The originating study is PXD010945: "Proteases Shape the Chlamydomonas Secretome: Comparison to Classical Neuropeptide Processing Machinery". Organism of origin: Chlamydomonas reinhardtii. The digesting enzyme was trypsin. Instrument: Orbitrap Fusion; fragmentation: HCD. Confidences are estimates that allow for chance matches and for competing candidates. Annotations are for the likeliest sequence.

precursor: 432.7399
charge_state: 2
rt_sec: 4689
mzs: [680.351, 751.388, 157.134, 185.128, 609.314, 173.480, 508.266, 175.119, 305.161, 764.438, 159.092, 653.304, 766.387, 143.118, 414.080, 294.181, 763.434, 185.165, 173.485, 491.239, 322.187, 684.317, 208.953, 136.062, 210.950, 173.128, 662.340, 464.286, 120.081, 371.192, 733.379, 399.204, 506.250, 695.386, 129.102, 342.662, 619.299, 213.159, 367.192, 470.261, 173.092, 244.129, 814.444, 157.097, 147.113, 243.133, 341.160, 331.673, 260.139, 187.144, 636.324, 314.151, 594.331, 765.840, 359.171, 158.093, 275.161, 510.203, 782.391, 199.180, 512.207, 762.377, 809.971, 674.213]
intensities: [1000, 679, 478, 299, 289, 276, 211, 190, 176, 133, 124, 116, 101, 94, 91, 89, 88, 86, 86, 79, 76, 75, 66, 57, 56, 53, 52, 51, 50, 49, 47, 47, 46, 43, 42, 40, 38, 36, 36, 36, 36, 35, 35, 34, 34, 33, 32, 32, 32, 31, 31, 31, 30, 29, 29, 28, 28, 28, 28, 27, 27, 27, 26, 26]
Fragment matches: {"y1 +R": 175.12, "y2 +F": 322.19, "y3 +W": 508.27, "y4 +T": 609.31, "y4++": 305.16, "y5 +A": 680.35, "y6 +A": 751.39, "b2 +LA": 185.13, "y1-NH3": 158.09, "y3-NH3": 491.24, "y5-H2O": 662.34, "y5-H2O++": 331.67, "y6-H2O": 733.38, "y6-H2O++": 367.19, "a2": 157.13, "AT internal": 173.09, "AAT internal": 244.13, "ATW-H2O internal": 341.16, "ATW internal": 359.17, "imm F": 120.08, "imm W": 159.09}
Possible peptides:
- LAATWFR (confidence 99%)
Modified residues: none
Chemical formula: C42H61N11O9
Theoretical neutral mass: 863.4654 Da
Precursor error: -0.1 ppm
Intensity explained: 62%
Backbone bonds with an ion: 6 of 6
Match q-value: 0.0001
From protein: 2-oxoadipate dioxygenase/decarboxylase (CHLRE_07g342800v5, A0A2K3DKL5)
Observed mass: 863.465 Da
Stretches of unproven order: none